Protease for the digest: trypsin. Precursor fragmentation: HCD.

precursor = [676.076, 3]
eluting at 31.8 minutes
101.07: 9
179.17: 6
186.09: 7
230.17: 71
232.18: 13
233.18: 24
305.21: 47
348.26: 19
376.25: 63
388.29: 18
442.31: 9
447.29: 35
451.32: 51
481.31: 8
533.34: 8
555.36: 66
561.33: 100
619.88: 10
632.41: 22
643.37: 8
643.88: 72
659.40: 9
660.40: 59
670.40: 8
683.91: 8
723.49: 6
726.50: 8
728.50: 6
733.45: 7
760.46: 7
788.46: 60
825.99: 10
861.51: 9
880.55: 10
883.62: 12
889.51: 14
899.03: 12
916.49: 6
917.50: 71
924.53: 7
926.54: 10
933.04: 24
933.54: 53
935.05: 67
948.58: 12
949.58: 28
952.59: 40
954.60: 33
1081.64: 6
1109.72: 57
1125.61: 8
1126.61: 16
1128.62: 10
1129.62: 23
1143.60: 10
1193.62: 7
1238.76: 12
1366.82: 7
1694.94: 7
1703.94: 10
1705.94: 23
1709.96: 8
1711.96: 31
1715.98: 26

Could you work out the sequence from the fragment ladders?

The precursor has m/z 676.076 and charge 3+, which gives a neutral mass of 2025.206 Da.

y series, C-terminal end first, starting from the mass of water plus a proton (19.018):
y1 451.32: +432.30 = K(+304.21)
y2 883.62: +432.30 = K(+304.21)
y4 1109.72: +226.10 = a gap that could be E + P
y5 1238.76: +129.04 = E
y6 1366.82: +128.06 = Q
MH+ exceeds the last y ion by 659.39, corresponding to a gap, not read here

Reading the b ions from the N-terminus, with a proton (1.007) as the start:
b1 376.25: +375.24 = A with the terminal +304.21
b2 447.29: +71.04 = A
b3 561.33: +114.04 = N
b4 660.40: +99.07 = V
b5 788.46: +128.06 = Q
b6 917.50: +129.04 = E
b8 1143.60: +226.10 = a gap that could be E + P
(MH+ - H2O) less the final b ion: 864.60 = a mass that would fit K(+304.21) + K(+304.21)

Reading, N- to C-terminus: (+304.21)-AANVQE[gap 226.10]K(+304.21)K(+304.21) (unresolved stretches are given as masses).

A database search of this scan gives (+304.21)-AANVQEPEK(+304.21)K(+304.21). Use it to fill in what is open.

The gap of 226.10 is PE, calculated 226.095.
Whole peptide: calculated 2025.204 Da, measured 2025.206.

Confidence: 99%
Annotation: {"101.07": "Q immonium", "186.09": "internal AN", "305.21": "whole tag", "348.26": "a1", "376.25": "b1", "442.31": "y2++", "447.29": "b2", "451.32": "y1", "533.34": "a3", "555.36": "y4++", "561.33": "b3", "619.88": "y5++", "632.41": "a4", "643.37": "b4-NH3", "659.40": "internal PEK(+304.21)", "660.40": "b4", "670.40": "prec-NH3+++", "683.91": "y6++", "733.45": "y7++", "760.46": "a5", "788.46": "b5", "825.99": "y9++", "883.62": "y2", "889.51": "a6", "917.50": "b6", "1109.72": "y4", "1143.60": "b8", "1238.76": "y5", "1366.82": "y6"}